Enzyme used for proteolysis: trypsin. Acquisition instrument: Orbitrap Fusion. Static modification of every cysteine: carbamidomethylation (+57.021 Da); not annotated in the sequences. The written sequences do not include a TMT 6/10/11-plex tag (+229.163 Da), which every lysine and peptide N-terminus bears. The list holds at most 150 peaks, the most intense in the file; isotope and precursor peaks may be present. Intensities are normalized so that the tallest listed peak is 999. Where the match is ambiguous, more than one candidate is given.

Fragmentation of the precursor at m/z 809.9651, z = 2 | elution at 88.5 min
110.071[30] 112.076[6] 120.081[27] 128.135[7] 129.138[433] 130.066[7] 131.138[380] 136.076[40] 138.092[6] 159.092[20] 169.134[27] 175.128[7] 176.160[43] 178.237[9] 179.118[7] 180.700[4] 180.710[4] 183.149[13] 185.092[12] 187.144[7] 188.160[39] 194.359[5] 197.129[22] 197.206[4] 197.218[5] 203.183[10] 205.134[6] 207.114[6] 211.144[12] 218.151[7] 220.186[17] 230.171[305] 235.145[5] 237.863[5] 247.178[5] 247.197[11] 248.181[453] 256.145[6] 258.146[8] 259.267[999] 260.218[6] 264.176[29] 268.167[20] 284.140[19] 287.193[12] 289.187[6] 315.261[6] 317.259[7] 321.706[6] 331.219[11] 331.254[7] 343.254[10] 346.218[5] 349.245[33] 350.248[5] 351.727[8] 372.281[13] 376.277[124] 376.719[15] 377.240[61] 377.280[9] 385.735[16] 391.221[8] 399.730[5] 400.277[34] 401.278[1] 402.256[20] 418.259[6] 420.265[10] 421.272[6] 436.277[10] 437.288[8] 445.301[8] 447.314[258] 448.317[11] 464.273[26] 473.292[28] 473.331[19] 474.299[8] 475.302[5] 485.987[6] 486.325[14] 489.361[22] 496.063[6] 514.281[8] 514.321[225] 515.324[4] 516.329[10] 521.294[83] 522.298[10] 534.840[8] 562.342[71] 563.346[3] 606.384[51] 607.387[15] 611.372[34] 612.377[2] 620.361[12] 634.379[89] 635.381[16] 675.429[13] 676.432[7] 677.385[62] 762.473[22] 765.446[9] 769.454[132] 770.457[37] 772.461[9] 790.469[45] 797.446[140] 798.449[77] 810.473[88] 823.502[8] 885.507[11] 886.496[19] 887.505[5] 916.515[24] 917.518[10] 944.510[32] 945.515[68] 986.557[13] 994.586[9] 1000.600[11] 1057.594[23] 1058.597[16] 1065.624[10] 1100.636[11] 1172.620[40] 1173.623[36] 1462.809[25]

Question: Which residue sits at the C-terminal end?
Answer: Lysine, written K.

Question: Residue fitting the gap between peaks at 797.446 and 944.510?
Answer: Delta = 147.064; match: phenylalanine (F) (residue mass 147.068).

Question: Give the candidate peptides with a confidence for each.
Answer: FSGLYFLN(deam)AK
Probability: 99%

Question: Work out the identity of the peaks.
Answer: 120.081 is imm F | 128.135 is reporter | 129.138 is reporter | 131.138 is reporter | 136.076 is imm Y | 230.171 is intact tag | 258.146 is internal SGL | 349.245 is a1 | 350.248 is a1 13C | 376.277 is y1 | 377.240 is b1 | 377.280 is y1 13C | 436.277 is a2 | 447.314 is y2 | 448.317 is y2 13C | 464.273 is b2 | 521.294 is b3 | 522.298 is b3 13C | 562.342 is y3 | 563.346 is y3 13C | 606.384 is a4 | 607.387 is a4 13C | 634.379 is b4 | 635.381 is b4 13C | 675.429 is y4 | 676.432 is y4 13C | 797.446 is b5 | 798.449 is b5 13C | 916.515 is a6 | 917.518 is a6 13C | 944.510 is b6 | 1057.594 is b7 | 1058.597 is b7 13C | 1172.620 is b8 | 1173.623 is b8 13C

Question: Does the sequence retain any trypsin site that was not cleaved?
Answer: No, none.